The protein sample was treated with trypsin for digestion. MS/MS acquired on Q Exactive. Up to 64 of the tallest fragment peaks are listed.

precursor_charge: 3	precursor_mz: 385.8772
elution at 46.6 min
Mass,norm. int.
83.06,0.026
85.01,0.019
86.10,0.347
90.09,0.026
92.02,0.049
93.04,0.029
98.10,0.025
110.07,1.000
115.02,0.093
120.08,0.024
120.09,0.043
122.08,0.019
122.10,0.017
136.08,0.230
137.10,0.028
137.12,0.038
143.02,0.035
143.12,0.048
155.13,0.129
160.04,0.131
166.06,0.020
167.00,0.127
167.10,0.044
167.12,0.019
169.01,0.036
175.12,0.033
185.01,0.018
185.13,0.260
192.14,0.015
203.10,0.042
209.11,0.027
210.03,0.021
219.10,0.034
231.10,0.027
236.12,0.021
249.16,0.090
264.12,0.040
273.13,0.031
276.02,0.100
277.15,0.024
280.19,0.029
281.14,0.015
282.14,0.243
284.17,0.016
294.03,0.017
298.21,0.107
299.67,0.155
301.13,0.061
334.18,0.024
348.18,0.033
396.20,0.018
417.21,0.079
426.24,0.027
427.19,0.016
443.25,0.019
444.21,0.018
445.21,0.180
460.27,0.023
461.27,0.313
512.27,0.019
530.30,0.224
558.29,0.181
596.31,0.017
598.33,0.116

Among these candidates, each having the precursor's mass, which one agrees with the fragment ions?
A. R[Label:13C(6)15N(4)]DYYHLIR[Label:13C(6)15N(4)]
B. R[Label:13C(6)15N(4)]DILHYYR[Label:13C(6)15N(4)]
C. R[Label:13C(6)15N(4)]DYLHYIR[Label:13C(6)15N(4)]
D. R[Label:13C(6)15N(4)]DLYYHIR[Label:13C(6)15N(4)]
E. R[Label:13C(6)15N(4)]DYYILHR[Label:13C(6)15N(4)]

Select C (R[Label:13C(6)15N(4)]DYLHYIR[Label:13C(6)15N(4)]).

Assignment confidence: firm
Fragment ions: immonium H 110.07, immonium L/I 86.10, y3 461.27, y1 185.13, b2 282.14, immonium Y 136.08, a4 530.30, b4 558.29, b3 445.21, y4++ 299.67, y4 598.33, y2 298.21, int. YL-CO 249.16, a3 417.21, int. HY 301.13, b5++ 348.18, int. HY-CO 273.13, int. YL 277.15, y1-H2O 167.12